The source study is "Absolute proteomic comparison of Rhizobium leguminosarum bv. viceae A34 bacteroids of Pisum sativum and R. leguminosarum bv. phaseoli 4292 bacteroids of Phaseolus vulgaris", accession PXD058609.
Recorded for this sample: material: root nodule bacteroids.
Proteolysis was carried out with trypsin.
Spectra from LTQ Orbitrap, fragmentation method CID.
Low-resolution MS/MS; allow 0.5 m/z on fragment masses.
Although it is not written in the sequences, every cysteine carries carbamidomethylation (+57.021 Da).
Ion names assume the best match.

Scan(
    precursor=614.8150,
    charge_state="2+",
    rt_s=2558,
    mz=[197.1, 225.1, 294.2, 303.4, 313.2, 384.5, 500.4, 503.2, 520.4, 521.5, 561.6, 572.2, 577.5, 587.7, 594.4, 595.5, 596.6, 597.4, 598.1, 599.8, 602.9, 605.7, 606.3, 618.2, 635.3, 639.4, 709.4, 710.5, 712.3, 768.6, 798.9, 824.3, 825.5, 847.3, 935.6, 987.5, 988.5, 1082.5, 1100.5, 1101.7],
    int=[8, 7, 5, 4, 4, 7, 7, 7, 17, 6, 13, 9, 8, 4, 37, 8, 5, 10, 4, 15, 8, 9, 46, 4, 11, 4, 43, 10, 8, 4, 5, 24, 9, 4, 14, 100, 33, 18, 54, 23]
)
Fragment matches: 225.1 [b(2)-NH3] | 294.2 [y(2)] | 503.2 [b(4)-NH3] | 520.4 [b(4)] | 521.5 [b(4) isotope] | 594.4 [y(5)] | 595.5 [y(5) isotope] | 605.7 [parent-H2O++] | 635.3 [b(5)] | 709.4 [y(6)] | 710.5 [y(6) isotope] | 824.3 [y(7)] | 825.5 [y(7) isotope] | 847.3 [b(7)-NH3] | 935.6 [b(8)] | 987.5 [y(8)] | 988.5 [y(8) isotope] | 1082.5 [b(9)] | 1100.5 [y(9)] | 1101.7 [y(9) isotope]
Candidate: KIYDDQTAFK
Estimated confidence: 99%
Modified residues: none
Chemical formula: C56H85N13O18
Error: +1.5 ppm
Matched intensity: 71%
Bond coverage: 7 of 9
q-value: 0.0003
Measured neutral mass: 1227.615 Da